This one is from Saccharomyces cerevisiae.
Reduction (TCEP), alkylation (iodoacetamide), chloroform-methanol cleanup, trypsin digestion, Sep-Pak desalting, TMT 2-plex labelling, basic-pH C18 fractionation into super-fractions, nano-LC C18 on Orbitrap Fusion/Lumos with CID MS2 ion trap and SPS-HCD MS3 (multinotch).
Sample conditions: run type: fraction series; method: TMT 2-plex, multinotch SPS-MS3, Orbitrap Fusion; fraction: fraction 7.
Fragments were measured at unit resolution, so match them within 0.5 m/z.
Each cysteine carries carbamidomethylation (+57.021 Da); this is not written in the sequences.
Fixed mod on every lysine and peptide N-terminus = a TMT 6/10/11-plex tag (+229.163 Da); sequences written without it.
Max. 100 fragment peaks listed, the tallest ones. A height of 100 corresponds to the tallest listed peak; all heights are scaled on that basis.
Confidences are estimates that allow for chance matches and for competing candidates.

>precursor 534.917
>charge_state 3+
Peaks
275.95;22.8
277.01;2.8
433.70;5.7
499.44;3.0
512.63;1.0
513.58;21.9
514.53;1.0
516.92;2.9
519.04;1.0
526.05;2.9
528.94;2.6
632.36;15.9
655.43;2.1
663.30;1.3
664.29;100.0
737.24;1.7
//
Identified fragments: no assignments
Suggested sequence: unknown